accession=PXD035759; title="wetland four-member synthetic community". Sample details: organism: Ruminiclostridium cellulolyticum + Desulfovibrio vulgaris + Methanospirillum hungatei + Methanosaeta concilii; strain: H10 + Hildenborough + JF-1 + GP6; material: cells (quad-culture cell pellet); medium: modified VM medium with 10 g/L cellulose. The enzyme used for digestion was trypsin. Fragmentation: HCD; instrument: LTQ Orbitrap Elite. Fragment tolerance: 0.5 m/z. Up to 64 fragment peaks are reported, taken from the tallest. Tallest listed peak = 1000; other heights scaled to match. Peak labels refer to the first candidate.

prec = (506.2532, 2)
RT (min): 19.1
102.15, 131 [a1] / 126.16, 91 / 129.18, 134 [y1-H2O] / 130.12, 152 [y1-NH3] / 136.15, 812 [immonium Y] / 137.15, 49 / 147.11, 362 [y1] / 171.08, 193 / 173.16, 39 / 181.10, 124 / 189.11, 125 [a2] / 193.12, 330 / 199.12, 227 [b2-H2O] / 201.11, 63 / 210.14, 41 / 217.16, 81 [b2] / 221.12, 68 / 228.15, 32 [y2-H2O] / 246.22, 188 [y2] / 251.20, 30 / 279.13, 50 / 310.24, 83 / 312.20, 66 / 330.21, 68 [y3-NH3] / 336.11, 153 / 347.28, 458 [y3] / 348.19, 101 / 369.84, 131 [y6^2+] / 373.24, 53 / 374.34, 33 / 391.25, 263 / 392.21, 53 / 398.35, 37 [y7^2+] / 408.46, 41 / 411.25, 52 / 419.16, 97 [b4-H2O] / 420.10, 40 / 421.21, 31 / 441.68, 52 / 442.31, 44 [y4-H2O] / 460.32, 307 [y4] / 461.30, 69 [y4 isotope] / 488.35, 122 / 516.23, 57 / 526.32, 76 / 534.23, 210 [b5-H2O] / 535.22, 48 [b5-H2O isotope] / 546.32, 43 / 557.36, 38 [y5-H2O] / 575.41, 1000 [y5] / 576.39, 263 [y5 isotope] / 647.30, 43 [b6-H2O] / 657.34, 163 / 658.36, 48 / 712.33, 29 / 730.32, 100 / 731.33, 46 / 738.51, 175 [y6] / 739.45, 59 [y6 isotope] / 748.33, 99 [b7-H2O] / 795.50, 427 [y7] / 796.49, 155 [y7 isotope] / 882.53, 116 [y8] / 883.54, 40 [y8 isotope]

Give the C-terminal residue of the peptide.
Lysine, i.e. K.

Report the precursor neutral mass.
Neutral mass = 2 × (m/z − 1.00728) = 1010.492 Da.

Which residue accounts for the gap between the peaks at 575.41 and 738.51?
The gap equals 163.10 and corresponds to tyrosine (Y), which has a residue mass of 163.06.

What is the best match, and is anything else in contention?
ESGYDITVK - almost certain

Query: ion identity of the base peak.
m/z 575.41 corresponds to y5, i.e. the last 5 residues (DITVK), charge 1+.